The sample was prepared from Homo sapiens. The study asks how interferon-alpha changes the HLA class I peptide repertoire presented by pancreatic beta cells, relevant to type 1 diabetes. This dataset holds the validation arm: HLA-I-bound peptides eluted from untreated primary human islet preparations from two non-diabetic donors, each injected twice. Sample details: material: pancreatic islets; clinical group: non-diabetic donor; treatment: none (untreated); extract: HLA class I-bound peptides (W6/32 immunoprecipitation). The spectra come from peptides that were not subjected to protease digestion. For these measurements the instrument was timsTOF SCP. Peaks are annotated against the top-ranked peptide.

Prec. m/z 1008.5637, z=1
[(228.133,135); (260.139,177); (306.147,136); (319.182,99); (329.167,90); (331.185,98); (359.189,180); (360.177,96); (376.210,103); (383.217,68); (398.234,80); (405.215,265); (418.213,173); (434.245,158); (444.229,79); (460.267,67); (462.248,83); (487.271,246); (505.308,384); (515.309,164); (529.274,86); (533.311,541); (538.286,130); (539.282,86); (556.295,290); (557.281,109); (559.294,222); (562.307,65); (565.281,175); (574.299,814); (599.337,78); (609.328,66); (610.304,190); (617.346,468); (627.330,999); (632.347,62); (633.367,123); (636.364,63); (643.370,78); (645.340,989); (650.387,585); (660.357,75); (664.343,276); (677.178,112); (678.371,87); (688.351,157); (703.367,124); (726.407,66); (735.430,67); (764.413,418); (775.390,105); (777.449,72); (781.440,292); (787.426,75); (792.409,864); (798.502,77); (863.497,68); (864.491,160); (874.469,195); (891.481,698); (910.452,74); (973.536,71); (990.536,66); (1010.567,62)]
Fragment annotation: 650.387 = y6, 781.440 = y7 +M, 228.133 = b2 +NL, 487.271 = b4 +MK, 574.299 = b5 +S, 645.340 = b6 +A, 792.409 = b7 +F, 891.481 = b8 +V, 633.367 = y6-NH3, 764.413 = y7-NH3, 556.295 = b5-H2O, 557.281 = b5-NH3, 627.330 = b6-H2O, 775.390 = b7-NH3, 874.469 = b8-NH3, 331.185 = a3, 617.346 = a6, 990.536 = prec-H2O, 260.139 = internal MK, 306.147 = internal SAF, 405.215 = internal SAFV, 418.213 = internal MKSA, 434.245 = internal KSAF, 460.267 = internal LMKS
Putative IDs:
1. NLMKSAFVV - 0.99
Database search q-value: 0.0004